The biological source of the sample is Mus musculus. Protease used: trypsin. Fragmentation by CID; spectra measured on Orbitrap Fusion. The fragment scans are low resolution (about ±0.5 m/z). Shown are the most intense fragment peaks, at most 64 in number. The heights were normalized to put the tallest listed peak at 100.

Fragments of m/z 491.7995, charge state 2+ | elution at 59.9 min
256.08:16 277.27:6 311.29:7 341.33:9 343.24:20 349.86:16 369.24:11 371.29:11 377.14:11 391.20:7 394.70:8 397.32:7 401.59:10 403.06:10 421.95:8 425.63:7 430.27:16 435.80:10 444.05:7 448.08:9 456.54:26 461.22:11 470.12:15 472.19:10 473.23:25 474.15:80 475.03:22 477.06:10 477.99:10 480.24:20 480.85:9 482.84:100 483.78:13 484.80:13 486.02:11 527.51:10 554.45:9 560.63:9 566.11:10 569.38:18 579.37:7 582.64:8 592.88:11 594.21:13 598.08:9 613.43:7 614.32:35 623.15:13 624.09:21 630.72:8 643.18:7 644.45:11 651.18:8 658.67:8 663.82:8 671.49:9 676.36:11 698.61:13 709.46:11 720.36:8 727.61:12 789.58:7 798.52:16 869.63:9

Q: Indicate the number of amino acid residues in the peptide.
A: Number of residues: 10.

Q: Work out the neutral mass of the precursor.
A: With 1.00728 as the proton mass, (m/z − 1.00728) × 2 = 981.584 Da.

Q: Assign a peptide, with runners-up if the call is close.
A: LAALSASLAR[+10.0083]
Posterior probability: 99%

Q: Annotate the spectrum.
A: 614.32 is y6; 869.63 is y9; 341.33 is a4; 256.08 is y2 or b3; 369.24 is y3 or b4; 527.51 is y5 or b6; 709.46 is b8-H2O or y7-H2O; 727.61 is y7 or b8; 798.52 is y8 or b9; 482.84 is prec-H2O^2